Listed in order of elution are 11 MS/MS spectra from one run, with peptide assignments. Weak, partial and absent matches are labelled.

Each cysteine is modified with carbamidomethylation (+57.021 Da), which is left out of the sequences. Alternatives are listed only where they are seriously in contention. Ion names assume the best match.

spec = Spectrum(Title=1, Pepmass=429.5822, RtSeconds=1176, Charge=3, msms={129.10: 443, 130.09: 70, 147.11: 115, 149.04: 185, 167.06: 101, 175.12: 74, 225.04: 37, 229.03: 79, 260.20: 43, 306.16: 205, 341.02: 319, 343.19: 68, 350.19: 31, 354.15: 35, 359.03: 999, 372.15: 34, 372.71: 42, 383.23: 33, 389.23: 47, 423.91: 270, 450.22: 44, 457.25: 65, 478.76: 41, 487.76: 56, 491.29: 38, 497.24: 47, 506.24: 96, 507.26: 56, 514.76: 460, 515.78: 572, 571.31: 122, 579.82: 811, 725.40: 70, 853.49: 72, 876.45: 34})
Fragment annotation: {"175.12": "y1+ +R", "306.16": "y2+ +M", "506.24": "y4+ +AE", "515.78": "y9++", "579.82": "y10++ +K", "129.10": "b2++ +KK", "491.29": "b9++", "507.26": "y9-NH3++", "571.31": "y10-NH3++", "423.91": "prec-NH3+++"}
Suggested sequence: KKGPRTIAEMR 99%
Stretches of unproven order: G3-I7, A8-E9

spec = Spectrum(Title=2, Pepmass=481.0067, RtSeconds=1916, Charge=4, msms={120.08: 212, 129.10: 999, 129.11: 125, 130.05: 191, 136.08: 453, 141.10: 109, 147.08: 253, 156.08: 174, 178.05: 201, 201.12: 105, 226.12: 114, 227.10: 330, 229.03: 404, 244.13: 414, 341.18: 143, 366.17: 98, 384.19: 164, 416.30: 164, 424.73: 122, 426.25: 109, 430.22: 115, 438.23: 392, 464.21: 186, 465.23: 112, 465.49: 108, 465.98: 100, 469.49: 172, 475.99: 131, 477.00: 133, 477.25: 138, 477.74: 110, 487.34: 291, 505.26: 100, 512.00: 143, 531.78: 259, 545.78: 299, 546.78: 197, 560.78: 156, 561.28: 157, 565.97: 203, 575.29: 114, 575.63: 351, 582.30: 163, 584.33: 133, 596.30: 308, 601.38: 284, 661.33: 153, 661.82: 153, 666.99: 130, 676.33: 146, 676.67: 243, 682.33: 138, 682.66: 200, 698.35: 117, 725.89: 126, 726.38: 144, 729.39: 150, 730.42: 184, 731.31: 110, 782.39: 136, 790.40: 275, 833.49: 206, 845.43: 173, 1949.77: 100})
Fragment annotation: {"416.30": "y3+ +IRK", "487.34": "y4+ +A", "601.38": "y5+ +N", "730.42": "y6+ +E", "725.89": "y12++", "790.40": "y13++ +E", "560.78": "b9++", "596.30": "b10++ +A", "129.10": "y1-H2O+", "226.12": "b2-NH3+", "129.11": "imm. R", "136.08": "imm. Y"}
Suggested sequence: KNVECARVYAENAIRK 90%
Stretches of unproven order: K1-V3, C5-Y9, I14-K16

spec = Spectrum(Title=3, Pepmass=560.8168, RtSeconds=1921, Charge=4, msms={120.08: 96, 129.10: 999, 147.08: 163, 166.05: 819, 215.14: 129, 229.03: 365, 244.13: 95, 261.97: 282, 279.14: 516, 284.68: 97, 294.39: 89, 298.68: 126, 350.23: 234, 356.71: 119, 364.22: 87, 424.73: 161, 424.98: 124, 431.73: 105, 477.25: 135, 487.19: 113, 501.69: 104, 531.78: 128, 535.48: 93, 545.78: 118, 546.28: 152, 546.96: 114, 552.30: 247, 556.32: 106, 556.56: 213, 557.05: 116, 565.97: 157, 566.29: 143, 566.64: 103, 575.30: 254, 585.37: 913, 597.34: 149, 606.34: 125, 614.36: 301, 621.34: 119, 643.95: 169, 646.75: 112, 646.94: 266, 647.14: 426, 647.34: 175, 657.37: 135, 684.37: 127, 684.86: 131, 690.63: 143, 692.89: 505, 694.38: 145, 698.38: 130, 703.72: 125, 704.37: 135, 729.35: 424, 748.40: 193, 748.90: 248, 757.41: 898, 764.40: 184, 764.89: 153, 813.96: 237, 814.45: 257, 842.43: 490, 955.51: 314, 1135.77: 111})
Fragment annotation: {"585.37": "y5+", "657.37": "y11++", "692.89": "y12++ +A", "757.41": "y13++ +E", "813.96": "y14++ +L", "614.36": "b5+", "364.22": "b6++ +L", "764.40": "b13++", "703.72": "b18+++", "684.37": "y12-NH3++", "748.40": "y13-H2O++", "748.90": "y13-NH3++", "298.68": "b5-H2O++", "556.32": "prec-H2O++++", "556.56": "prec-NH3++++"}
Suggested sequence: KRDITLEASRENNKPRTVL 90%
Stretches of unproven order: K1-T5, S9-N13, P15-V18

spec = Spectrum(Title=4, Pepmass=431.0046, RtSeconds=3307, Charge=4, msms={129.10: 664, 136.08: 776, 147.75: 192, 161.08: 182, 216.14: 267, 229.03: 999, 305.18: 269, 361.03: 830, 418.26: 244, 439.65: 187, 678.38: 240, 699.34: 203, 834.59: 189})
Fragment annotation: {"305.18": "y3+ +SKA", "418.26": "y4+ +I", "678.38": "y6+ +PY", "136.08": "imm. Y"}
Suggested sequence: KVKITVNYPPYISKA 60%; else other 40%

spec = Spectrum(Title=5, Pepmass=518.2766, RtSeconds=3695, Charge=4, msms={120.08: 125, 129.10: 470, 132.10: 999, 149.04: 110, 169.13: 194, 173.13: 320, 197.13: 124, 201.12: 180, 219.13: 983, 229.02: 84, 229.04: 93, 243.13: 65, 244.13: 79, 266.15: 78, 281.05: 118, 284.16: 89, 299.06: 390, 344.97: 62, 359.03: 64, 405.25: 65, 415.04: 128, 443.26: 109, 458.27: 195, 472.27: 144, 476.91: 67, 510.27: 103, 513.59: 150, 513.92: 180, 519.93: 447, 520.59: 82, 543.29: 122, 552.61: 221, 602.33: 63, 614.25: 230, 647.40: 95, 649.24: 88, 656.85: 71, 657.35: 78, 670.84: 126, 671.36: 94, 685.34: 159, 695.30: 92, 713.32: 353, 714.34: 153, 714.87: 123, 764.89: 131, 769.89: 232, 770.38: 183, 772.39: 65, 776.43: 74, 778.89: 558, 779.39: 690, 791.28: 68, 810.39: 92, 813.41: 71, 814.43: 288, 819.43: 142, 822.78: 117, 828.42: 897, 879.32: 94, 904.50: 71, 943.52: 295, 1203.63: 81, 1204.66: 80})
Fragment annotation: {"132.10": "y1+ +L", "219.13": "y2+ +S", "814.43": "y16++", "244.13": "b2+ +KD", "443.26": "b4+ +AK", "943.52": "b10+", "472.27": "b10++", "1203.63": "b12+ +PY", "602.33": "b12++", "670.84": "b13++ +H", "778.89": "b15++ +SE", "828.42": "b16++ +V", "552.61": "b16+++", "201.12": "y2-H2O+", "813.41": "b9-NH3+", "769.89": "b15-H2O++", "770.38": "b15-NH3++", "819.43": "b16-H2O++", "169.13": "int VP-CO", "197.13": "int VP", "266.15": "int PVS-H2O", "284.16": "int PVS", "713.32": "int PYHSEV", "779.39": "b15++ iso1"}
Suggested sequence: KDAKTAASGIPYHSEVPVSL 90%
Stretches of unproven order: K1-D2, A3-K4, T5-I10, P11-Y12, S14-E15, P17-V18

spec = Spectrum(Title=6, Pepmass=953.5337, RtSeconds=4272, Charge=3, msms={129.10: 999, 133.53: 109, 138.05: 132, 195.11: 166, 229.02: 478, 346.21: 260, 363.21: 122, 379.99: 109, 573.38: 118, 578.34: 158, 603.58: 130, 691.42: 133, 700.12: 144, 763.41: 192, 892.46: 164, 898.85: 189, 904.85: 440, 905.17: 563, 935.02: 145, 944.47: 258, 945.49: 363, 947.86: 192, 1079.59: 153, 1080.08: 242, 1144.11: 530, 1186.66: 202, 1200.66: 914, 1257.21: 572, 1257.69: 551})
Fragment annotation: {"346.21": "y3+ +KAQ", "578.34": "b5+", "691.42": "b6+ +L", "1079.59": "b19++", "1144.11": "b20++ +E", "1200.66": "b21++ +L", "1257.21": "b22++ +I", "1186.66": "b11-H2O+", "947.86": "prec-NH3+++"}
Suggested sequence: KLQAHLVAQTNLLRNQAEEELIKAQ 90%
Stretches of unproven order: K1-H5, V7-E19, K23-Q25

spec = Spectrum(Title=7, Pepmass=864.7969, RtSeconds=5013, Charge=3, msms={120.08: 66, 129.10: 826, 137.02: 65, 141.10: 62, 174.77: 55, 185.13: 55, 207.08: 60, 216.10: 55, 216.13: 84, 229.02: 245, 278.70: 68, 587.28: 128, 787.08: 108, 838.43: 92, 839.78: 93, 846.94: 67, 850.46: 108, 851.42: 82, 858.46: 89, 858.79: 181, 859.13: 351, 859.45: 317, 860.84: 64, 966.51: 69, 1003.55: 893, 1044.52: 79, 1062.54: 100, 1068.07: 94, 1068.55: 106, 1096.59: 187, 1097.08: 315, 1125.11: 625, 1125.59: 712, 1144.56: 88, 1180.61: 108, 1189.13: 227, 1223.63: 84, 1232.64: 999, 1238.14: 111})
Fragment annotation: {"207.08": "y2+ +MG", "1003.55": "y19++", "1068.07": "y20++ +E", "1096.59": "y21++ +G", "1125.11": "y22++ +G", "1189.13": "y23++ +Q", "1232.64": "y24++ +S", "216.13": "b2+ +KS", "587.28": "b6+", "1180.61": "y23-NH3++", "1223.63": "y24-H2O++", "858.79": "prec-H2O+++", "859.13": "prec-NH3+++", "216.10": "int SQ", "120.08": "imm. F"}
Suggested sequence: KSQGGEPTYNVAVGRAGRVLVFVMG 90%
Stretches of unproven order: P7-V23, M24-G25

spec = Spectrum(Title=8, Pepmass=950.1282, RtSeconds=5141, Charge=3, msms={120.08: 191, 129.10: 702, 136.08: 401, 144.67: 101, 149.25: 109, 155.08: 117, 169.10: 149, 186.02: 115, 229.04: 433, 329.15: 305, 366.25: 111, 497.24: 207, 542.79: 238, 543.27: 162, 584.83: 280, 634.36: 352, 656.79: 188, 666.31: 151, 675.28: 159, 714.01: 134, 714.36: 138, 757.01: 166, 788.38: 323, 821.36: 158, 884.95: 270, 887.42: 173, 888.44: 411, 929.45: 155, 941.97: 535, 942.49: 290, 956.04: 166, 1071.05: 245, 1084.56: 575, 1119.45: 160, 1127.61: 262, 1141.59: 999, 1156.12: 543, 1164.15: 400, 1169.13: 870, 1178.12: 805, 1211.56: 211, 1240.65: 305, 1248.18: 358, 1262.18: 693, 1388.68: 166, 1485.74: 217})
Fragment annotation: {"888.44": "y7+", "1084.56": "y9+ +PV", "542.79": "y9++", "1141.59": "y10+ +G", "1240.65": "y11+ +V", "675.28": "b6+", "887.42": "b8+ +IV"}
Suggested sequence: KEGCEAIVDTGTSLM(ox)VGPVDEVRELQ 60%; else other 40%

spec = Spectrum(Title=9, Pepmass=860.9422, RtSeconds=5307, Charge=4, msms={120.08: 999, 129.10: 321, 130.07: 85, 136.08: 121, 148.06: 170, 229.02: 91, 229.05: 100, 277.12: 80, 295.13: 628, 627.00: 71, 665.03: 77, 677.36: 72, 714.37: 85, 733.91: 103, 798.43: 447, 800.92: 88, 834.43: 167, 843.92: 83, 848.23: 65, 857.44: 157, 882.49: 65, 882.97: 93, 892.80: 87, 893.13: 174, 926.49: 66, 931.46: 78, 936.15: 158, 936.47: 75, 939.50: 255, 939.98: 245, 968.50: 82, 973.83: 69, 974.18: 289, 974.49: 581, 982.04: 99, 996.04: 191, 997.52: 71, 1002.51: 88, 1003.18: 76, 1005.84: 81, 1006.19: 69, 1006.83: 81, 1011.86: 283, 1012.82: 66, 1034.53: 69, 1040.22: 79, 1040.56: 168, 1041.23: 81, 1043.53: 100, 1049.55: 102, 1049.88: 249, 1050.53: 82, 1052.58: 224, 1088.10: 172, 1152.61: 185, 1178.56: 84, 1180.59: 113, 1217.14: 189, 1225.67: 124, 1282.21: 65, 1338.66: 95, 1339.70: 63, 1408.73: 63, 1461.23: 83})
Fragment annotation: {"148.06": "y1+ +E", "295.13": "y2+ +F", "677.36": "b12++", "733.91": "b13++ +L", "798.43": "b14++ +E", "882.49": "b16++ +PA", "939.50": "b17++ +N", "996.04": "b18++ +L", "1052.58": "b19++ +L", "1088.10": "b20++ +A", "1152.61": "b21++ +E", "1217.14": "b22++ +E", "892.80": "b24+++ +KD", "1011.86": "b27+++ +EDL", "1049.55": "b28+++ +L", "277.12": "y2-H2O+", "1178.56": "y21-NH3++", "120.08": "imm. F", "893.13": "b24+++ iso1", "1049.88": "b28+++ iso1"}
Suggested sequence: KDLEQRRAAGEVLEPANLLAEEKDEDLLFE 90%
Stretches of unproven order: K1-V12, P15-A16, K23-D24, E25-L27

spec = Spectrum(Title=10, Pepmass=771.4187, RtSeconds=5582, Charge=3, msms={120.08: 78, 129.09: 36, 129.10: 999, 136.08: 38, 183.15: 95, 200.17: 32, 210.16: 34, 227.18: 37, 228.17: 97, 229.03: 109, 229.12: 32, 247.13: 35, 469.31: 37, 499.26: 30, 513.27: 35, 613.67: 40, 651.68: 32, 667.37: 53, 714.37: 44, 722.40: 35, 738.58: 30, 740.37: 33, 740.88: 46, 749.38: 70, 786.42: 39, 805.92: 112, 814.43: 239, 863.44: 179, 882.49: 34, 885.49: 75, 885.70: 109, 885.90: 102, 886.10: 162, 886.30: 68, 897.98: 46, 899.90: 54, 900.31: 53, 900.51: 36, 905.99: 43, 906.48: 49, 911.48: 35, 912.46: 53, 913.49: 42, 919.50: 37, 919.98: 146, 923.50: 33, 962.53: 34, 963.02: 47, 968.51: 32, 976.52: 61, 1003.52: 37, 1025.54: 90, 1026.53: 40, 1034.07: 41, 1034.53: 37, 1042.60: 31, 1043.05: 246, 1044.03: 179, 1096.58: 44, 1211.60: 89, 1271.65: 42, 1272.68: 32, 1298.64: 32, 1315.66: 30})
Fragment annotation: {"247.13": "y2+ +LD", "1271.65": "y12+", "1043.05": "y18++", "228.17": "b2+ +KV", "919.50": "b16++", "229.12": "y2-H2O+", "1034.53": "y18-NH3++", "210.16": "b2-H2O+", "968.51": "b17-NH3++", "200.17": "a2+", "120.08": "imm. F"}
Suggested sequence: KVPWNRLFPNADSKALDLLD 60%; else other 40%

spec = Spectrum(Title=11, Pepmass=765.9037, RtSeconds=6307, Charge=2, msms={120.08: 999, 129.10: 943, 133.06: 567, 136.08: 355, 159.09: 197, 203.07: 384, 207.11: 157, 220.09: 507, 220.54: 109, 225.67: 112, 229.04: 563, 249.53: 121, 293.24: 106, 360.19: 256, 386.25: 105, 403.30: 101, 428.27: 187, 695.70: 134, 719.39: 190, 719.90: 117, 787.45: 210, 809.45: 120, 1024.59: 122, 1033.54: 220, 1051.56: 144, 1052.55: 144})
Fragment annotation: {"133.06": "y1+ +N", "220.09": "y2+ +S", "428.27": "b3+ +KIW", "787.45": "b6+ +PYV", "1051.56": "b8+ +YT", "203.07": "y2-NH3+", "1033.54": "b8-H2O+", "360.19": "int PYV", "120.08": "imm. F", "136.08": "imm. Y", "159.09": "imm. W"}
Suggested sequence: KIWPYVYTLFSN 90%
Stretches of unproven order: K1-W3, P4-V6, Y7-T8, L9-F10

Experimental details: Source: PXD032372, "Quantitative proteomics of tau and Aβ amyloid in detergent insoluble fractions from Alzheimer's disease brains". Source species: Homo sapiens. Conditions of this sample: material: frontal cortex; clinical group: Alzheimer's disease. Proteolysis was carried out with Lys-N. The measurements used Orbitrap Eclipse as the mass spectrometer and HCD for fragmentation.